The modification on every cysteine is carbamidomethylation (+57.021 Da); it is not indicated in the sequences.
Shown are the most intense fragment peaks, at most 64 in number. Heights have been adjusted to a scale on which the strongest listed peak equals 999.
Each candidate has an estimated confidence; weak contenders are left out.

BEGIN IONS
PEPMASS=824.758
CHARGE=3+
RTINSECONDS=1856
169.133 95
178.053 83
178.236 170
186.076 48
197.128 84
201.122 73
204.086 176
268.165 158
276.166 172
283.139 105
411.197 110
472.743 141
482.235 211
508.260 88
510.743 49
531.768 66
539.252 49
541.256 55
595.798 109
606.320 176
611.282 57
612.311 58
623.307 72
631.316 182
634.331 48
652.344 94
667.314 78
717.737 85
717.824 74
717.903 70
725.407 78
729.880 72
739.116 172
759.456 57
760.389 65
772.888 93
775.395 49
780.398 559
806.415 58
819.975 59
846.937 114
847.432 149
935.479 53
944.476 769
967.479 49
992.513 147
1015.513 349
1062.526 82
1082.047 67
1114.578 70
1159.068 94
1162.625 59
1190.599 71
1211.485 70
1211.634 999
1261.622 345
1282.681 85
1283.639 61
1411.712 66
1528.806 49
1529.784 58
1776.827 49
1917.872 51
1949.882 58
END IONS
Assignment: ISHNSLQPGQQAPVAPSAINADTR
ID confidence: very high, 99%
Other contenders: none
PTMs: none | Intensity explained: 68% | Backbone bonds with an ion: 13 of 23 | Order not shown by the fragments: I1-S2, H3-S5, P8-Q10, A18-D22, T23-R24
Annotated peaks: y2+ (276.17); y7+ (760.39); y8+ (847.43); y9+ (944.48); y9++ (472.74); y10+ (1015.51); y10++ (508.26); y11+ (1114.58); y12+ (1211.63); y12++ (606.32); y13+ (1282.68); y17++ (846.94); b2+ (201.12); b5+ (539.25); b6+ (652.34); b7+ (780.40); b10+ (1062.53); b10++ (531.77); b11+ (1190.60); b11++ (595.80); b12+ (1261.62); b12++ (631.32); b6-H2O+ (634.33); int(PV-CO) (169.13); int(PV) (197.13); int(APV) (268.17); int(QPG) (283.14); int(QPGQ) (411.20); int(PGQQA) (482.24)

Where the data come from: Cleavage enzyme: trypsin. These are HCD spectra acquired on Orbitrap Fusion Lumos.